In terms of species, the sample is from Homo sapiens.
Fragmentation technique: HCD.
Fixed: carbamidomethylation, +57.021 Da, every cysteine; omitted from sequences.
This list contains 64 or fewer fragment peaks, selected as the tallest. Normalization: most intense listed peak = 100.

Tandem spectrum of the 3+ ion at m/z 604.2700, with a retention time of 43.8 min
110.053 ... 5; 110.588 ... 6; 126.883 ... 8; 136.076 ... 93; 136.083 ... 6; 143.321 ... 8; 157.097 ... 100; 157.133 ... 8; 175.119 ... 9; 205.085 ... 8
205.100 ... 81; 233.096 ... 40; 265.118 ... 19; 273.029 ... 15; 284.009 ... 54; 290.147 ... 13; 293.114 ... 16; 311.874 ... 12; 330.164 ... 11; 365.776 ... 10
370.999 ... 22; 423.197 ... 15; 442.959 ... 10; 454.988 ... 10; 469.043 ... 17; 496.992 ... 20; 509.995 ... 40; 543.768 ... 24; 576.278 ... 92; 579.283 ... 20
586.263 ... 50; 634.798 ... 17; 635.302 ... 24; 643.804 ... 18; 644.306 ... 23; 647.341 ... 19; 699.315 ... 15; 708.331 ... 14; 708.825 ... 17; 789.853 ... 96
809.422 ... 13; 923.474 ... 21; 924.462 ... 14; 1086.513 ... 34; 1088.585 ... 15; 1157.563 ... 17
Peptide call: TMYEEAYNDYLKDR [very high, 99%]
Calculated monoisotopic mass: 1809.7880 Da | Intensity explained: 51% | Cleavages seen: 9 of 13 | From protein: Tetraspanin-2 (TSPAN2, O60636) | Residues: 122-135 | Observed mass: 1809.788 Da | Order not fixed by the main ion series: T1-M2, D9-K12
Annotated peaks: 136.076 is imm(Y); 175.119 is y1; 205.100 is a2; 233.096 is b2; 265.118 is internal YE-CO; 290.147 is y2; 293.114 is internal YE; 543.768 is y8^2+; 579.283 is y9^2+; 634.798 is y10-H2O^2+; 635.302 is y10-NH3^2+; 643.804 is y10^2+; 644.306 is y10^2+ 13C; 699.315 is y11-H2O^2+; 708.331 is y11^2+; 789.853 is y12^2+; 809.422 is y6; 923.474 is y7; 1086.513 is y8; 1157.563 is y9